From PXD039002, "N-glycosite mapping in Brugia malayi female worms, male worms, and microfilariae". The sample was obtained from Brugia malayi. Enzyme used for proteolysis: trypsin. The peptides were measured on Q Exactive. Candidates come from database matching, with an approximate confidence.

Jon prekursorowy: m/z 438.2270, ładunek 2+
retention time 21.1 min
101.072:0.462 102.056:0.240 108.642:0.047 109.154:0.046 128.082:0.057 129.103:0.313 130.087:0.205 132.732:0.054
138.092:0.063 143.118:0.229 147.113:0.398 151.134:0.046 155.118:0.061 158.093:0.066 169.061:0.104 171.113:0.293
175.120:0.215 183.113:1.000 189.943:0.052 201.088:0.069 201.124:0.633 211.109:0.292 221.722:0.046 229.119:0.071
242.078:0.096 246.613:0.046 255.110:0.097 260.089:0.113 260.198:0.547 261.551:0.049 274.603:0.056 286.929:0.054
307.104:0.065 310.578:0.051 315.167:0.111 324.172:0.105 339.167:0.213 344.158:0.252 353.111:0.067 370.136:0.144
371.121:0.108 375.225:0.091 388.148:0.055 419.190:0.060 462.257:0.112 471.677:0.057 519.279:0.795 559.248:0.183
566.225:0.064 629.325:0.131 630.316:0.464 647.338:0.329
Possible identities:
#1 EVQGSDLK (99%)
Elemental formula: C36H62N10O15
Share of listed intensity explained: 60%
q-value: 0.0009
Protein's organism: Brugia malayi
Observed mass: 874.439 Da
Order not shown by the fragments: E1-V2
Annotation: imm. Q = 101.07, a_1 = 102.06, y_1-H2O = 129.10, y_1-NH3 = 130.09, y_1 = 147.11, a_2 = 201.12, b_2-H2O = 211.11, b_2 = 229.12, int. GSD-H2O = 242.08, int. GSD = 260.09, y_2 = 260.20, y_6-H2O²⁺ = 315.17, y_6²⁺ = 324.17, b_3-H2O = 339.17, y_3 = 375.23, int. QGSD = 388.15, y_4 = 462.26, y_5 = 519.28, y_6-H2O = 629.33, y_6-NH3 = 630.32, y_6 = 647.34